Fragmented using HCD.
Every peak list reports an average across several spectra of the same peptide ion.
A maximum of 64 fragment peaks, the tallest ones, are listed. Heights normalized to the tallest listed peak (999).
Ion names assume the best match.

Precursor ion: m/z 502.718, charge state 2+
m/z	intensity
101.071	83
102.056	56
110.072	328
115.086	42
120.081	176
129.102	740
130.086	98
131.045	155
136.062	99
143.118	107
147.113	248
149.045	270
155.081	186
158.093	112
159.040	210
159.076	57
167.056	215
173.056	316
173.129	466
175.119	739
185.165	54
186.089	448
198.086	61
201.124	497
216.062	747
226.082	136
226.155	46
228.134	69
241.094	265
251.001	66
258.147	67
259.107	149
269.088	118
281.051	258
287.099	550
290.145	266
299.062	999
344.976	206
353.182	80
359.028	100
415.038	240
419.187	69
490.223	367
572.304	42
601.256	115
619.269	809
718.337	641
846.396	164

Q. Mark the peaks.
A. y1 (175.119), y2 (290.145), y3 (419.187), y4 (490.223), y5 (619.269), y6 (718.337), y8 (846.396), b1 (159.040), b2 (216.062), b3 (287.099), y1-17 (158.093), y5-18 (601.256), b3-18 (269.088), a1 (131.045), a3 (259.107), GAV internal (228.134), imm(E) (102.056)

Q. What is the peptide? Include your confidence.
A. (+43.01)-DGAVEAEDR (99%)

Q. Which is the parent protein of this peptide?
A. Trigger factor (tig, P0A850), residues 155 to 163.

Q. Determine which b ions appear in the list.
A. b1, b2 and b3.

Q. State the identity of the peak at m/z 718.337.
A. What appears at m/z 718.337 is y6, namely the last 6 residues (VEAEDR), charge 1+.

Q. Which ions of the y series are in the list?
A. y1, y2, y3, y4, y5, y6 and y8.